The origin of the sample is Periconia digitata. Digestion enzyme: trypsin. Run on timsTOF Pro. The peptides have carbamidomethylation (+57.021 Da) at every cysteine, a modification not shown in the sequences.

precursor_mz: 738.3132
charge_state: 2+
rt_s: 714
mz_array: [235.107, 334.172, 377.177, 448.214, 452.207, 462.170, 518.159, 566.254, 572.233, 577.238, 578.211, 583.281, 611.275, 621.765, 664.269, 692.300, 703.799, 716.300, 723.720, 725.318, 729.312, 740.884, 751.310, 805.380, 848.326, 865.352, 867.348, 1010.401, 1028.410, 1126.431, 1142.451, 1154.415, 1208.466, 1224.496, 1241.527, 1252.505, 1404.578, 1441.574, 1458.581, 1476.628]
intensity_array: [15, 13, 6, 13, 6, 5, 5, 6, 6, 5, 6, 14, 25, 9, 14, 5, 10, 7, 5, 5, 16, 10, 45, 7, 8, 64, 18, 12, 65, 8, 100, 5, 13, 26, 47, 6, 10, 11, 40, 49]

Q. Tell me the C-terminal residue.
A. Lysine, symbol K.

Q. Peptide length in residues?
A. The peptide is 13 residues long.

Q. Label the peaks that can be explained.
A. 577.238 y5, 664.269 y6, 751.310 y7, 865.352 y8, 1028.410 y9, 1142.451 y10, 1241.527 y11, 1404.578 y12, 235.107 b2, 334.172 b3, 448.214 b4, 611.275 b5, 725.318 b6, 848.326 y8-NH3, 1010.401 y9-H2O, 1224.496 y11-NH3, 1126.431 b10-NH3, 583.281 a5, 729.312 parent-H2O 2+, 377.177 internal-YVN

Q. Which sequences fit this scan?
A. AYVNYNSSEDGEK (confidence 99%)

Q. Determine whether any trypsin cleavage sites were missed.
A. It has none.

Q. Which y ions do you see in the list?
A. y5, y6, y7, y8, y9, y10, y11 and y12.

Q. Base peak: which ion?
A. m/z 1142.451 is labelled y10, which refers to the last 10 residues (NYNSSEDGEK), charge 1+.